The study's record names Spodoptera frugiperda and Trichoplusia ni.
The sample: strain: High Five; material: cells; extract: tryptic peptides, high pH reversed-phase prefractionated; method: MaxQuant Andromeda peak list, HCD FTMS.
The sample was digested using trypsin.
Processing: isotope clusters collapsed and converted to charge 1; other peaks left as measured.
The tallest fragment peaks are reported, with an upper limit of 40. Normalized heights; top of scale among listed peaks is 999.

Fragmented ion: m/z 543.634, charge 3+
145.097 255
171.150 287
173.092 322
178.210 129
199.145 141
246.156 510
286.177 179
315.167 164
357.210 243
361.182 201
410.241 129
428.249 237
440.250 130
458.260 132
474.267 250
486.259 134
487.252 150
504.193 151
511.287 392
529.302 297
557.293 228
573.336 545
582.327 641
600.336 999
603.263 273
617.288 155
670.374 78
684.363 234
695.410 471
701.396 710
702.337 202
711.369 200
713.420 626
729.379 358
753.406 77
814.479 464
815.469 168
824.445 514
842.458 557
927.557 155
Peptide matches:
1) VVDSSDVLLQVLDAR (99%)
PTMs: none
Elemental formula: C70H121N19O25
Protein: Nucleolar GTP-binding protein 2 (LOC113501444, A0A7E5WCK4)
Organism: Trichoplusia ni
Observed mass: 1627.880 Da
Residues whose order the peaks leave open: D3-D6, A14-R15
Identified fragments:
246.156	y2
361.182	y3
474.267	y4
573.336	y5
701.396	y6
814.479	y7
927.557	y8
199.145	b2
603.263	b6
702.337	b7
684.363	y6-NH3
171.150	a2
286.177	a3